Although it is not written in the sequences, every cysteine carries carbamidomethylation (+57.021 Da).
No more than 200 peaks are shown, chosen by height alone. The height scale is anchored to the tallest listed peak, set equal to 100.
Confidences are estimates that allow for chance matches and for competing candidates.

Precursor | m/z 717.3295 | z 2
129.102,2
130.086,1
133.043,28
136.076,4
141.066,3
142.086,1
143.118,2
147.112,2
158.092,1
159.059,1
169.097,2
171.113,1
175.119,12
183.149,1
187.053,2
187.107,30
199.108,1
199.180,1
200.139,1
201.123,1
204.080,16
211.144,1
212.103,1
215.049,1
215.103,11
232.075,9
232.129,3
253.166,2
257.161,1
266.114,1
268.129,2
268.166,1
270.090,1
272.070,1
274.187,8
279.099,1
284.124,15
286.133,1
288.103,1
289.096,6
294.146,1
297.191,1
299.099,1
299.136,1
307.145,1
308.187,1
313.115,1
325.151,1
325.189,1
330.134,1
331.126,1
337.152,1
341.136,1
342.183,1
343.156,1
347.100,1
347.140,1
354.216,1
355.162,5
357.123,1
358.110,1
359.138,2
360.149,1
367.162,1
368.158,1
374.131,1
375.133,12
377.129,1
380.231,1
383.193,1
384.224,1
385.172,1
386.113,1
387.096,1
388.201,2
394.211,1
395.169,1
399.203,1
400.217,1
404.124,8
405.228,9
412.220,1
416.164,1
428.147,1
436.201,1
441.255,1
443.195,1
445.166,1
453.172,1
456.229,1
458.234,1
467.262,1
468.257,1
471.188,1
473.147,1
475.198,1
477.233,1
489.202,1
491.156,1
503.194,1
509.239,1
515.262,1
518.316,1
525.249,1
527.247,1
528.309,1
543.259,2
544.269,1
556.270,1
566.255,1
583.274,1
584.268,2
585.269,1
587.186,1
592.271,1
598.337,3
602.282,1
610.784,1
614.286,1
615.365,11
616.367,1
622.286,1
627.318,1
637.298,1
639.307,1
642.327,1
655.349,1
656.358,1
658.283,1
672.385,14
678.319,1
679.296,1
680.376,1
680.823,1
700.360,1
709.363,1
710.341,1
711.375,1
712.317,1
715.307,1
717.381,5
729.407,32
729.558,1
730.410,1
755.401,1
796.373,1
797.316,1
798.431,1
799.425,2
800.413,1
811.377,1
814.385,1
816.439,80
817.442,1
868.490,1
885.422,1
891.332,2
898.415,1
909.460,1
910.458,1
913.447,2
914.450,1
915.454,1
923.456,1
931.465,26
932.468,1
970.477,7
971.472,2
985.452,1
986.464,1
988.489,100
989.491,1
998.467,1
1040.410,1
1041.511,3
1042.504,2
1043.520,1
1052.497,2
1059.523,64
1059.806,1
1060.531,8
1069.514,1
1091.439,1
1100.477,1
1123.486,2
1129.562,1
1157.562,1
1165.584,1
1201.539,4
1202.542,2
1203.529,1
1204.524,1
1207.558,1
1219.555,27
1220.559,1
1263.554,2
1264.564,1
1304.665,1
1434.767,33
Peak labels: 133.043 immonium C(cam); 158.092 y1-NH3+; 175.119 y1+; 183.149 int(PL-CO); 187.107 a2+; 204.080 int(CA-CO); 211.144 int(PL); 212.103 int(GGP); 215.103 b2+; 232.075 int(CA); 257.161 y2-NH3+; 268.166 int(GPL); 274.187 y2+; 289.096 int(CAG); 299.136 int(SGGP); 325.189 int(GGPL); 331.126 int(AGDS); 342.183 int(PLM); 347.140 a3+; 357.123 b3-H2O+; 375.133 b3+; 388.201 y3-NH3+; 399.203 int(GPLM); 404.124 int(CAGD); 405.228 y3+; 441.255 int(PLMV); 475.198 a5+; 503.194 b5+; 518.316 y4+; 598.337 y5-NH3+; 615.365 y5+; 616.367 y5+ M+1; 672.385 y6+; 729.407 y7+; 730.410 y7+ M+1; 798.431 y8-H2O+; 816.439 y8+; 817.442 y8+ M+1; 913.447 y9-H2O+; 914.450 y9-H2O+ M+1; 915.454 y9-H2O+ M+2; 931.465 y9+; 932.468 y9+ M+1; 970.477 y10-H2O+; 971.472 y10-H2O+ M+1; 988.489 y10+; 989.491 y10+ M+1; 1041.511 y11-H2O+; 1059.523 y11+; 1060.531 y11+ M+1; 1201.539 y12-H2O+; 1202.542 y12-H2O+ M+1; 1219.555 y12+; 1220.559 y12+ M+1
Candidate sequences: {"DVCAGDSGGPLMVR": 0.99}
Calculated mass: 1432.6439 Da
Residues the ladder does not order: D1-V2

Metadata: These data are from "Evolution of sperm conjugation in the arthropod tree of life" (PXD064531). Proteins were proteolysed with trypsin. Measured on Orbitrap Fusion Lumos.